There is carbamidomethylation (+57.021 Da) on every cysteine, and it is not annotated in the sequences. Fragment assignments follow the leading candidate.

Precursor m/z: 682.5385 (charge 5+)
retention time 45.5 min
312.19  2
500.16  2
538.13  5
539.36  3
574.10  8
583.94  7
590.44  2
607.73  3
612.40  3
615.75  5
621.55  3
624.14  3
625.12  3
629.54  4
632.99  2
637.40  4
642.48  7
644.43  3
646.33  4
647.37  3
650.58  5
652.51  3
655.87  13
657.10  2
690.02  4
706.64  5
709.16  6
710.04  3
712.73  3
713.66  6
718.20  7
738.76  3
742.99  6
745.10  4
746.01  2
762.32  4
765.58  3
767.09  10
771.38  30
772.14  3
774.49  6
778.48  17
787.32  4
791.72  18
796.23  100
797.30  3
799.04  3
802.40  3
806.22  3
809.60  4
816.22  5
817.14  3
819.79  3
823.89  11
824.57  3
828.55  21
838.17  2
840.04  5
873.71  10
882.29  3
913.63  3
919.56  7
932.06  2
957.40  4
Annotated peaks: 312.19 -> y2, 778.48 -> y20 3+, 791.72 -> b7, 873.71 -> y23 3+
Top candidate: VEVNVIHTANPVEHANHMAAQPQFVHPEHR
Confidence: 0.98
Not ruled out: n/a
Mods: none | Precursor mass error: -3.9 ppm | Bonds covered: 3 of 29 | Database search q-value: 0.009

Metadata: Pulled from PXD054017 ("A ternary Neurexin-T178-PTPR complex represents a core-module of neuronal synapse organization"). The study's record names Mus musculus and Rattus norvegicus. Conditions of this sample: material: brain membrane fraction; treatment: affinity purification with anti-NRX3; method: Orbitrap Elite, CID top10. Proteolysis: trypsin. Which fragmentation method? CID. MS2 resolution: low (0.5 m/z tolerance).